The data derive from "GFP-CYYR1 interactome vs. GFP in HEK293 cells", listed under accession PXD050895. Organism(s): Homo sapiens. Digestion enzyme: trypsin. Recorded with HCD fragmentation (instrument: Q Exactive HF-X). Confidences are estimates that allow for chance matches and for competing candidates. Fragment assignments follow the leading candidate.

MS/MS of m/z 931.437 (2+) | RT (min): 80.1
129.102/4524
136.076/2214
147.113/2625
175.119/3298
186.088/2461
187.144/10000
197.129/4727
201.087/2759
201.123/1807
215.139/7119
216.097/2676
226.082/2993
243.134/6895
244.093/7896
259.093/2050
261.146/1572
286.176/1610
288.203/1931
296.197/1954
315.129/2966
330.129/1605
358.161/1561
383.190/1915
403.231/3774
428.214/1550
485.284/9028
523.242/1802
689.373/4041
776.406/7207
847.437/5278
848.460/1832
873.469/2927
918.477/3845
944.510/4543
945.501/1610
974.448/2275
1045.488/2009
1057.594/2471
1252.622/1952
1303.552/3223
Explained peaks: {"187.144": "a2", "197.129": "b2-H2O", "215.139": "b2", "243.134": "y2-H2O", "261.146": "y2", "296.197": "b3-H2O", "315.129": "ANE internal", "330.129": "EAE internal", "358.161": "y3-NH3", "428.214": "y4-H2O", "974.448": "b10", "1045.488": "b11", "1303.552": "b13"}
Assignment: ITVNGDSSAEAEELANEI (very likely)
PTMs: none
Elemental formula: C76H124N20O34
Calculated mass: 1860.8589 Da
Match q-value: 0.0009
From protein: N-alpha-acetyltransferase 15, NatA auxiliary subunit (NAA15, Q9BXJ9)
Position in protein: 849-866
Organism: Homo sapiens
Residues whose order the peaks leave open: I1-T2, V3-E10, L14-N16, E17-I18